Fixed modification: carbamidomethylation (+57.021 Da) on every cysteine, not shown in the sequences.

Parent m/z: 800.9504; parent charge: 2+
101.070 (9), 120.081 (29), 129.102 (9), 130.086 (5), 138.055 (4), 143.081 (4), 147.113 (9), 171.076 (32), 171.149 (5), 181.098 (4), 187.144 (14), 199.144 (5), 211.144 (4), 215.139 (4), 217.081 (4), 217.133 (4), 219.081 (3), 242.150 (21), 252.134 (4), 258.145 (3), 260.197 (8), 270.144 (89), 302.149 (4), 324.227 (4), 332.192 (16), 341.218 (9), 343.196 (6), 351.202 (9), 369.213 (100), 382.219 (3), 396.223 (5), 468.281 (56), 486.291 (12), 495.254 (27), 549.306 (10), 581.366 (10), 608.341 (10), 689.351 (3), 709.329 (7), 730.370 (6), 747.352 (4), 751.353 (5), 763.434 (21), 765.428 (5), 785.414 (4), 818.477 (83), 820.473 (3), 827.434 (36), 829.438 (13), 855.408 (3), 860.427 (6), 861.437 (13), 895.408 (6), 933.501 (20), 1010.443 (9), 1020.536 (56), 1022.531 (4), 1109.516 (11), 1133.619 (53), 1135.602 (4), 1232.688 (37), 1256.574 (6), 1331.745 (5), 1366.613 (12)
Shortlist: {"[Acetyl]-AGVVVLSDPLLYGQK": "80%", "another sequence or form": "20%"}
Neutral mass: 1599.886 Da
Annotated peaks: 101.07 = imm(Q), 129.10 = y1-H2O, 130.09 = y1-NH3, 143.08 = a2, 147.11 = y1, 171.08 = b2, 171.15 = int(VV-CO), 199.14 = int(VV), 211.14 = int(PL), 242.15 = a3, 252.13 = b3-H2O, 258.15 = y2-NH3, 270.14 = b3, 324.23 = int(PLL), 332.19 = y3, 341.22 = a4, 351.20 = b4-H2O, 369.21 = b4, 468.28 = b5, 495.25 = y4, 581.37 = b6, 608.34 = y5, 818.48 = y7, 933.50 = y8, 1020.54 = y9, 1133.62 = y10, 1232.69 = y11, 1331.75 = y12

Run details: This sample is of Drosophila melanogaster origin. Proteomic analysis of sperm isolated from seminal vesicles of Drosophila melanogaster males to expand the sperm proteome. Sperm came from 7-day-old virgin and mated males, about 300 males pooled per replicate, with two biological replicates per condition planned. Conditions of this sample: strain: w1118; material: sperm from seminal vesicles; time: 7 days old; medium: cornmeal medium. The proteins were cleaved with trypsin. Mass spectrometer used: Q Exactive.